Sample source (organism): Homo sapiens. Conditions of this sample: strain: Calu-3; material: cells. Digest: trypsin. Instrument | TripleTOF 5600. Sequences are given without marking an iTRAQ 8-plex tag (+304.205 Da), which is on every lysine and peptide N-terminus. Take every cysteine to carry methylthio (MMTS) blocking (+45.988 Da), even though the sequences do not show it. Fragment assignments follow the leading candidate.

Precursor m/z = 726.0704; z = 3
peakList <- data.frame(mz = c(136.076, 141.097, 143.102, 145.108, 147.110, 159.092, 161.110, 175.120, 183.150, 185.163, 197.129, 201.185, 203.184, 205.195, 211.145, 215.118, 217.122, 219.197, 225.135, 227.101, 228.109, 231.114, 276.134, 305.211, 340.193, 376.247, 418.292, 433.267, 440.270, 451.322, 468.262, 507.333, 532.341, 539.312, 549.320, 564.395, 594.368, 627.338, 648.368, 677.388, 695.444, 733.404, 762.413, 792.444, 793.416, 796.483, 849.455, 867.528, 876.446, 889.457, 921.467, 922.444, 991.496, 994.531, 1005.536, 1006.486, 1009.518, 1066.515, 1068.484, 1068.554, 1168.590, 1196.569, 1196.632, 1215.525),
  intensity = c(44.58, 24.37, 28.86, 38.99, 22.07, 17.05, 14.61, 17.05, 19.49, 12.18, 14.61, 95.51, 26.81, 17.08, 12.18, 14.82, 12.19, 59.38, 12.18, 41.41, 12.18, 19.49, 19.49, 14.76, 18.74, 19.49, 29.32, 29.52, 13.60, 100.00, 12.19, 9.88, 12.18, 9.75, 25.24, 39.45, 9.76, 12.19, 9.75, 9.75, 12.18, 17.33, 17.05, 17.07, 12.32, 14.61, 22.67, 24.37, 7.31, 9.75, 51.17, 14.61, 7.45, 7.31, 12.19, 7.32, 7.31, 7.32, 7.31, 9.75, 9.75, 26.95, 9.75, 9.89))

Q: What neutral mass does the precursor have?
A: 2175.189 Da = 3 × (m/z − 1.00728).

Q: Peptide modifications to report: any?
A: No, none.

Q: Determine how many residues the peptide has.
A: Peptide length = 14 residues.

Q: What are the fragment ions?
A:
m/z 451.322: y1 +K
m/z 564.395: y2 +L
m/z 695.444: y3 +M
m/z 796.483: y4 +T
m/z 867.528: y5 +A
m/z 376.247: b1 +A
m/z 433.267: b2 +G
m/z 677.388: b4 +PF
m/z 921.467: b6 +DE
m/z 1196.569: b8 +FQ
m/z 1168.590: a8
m/z 305.211: whole tag

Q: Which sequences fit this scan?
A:
1. AGPFDEFQIATMLK	99%

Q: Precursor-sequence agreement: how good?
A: A theoretical m/z of 726.0693 puts the error at +1.6 ppm.

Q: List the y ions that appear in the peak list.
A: y1, y2, y3, y4 and y5.

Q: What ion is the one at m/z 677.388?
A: The signal at m/z 677.388 corresponds to b4, namely the first 4 residues (AGPF), charge 1+.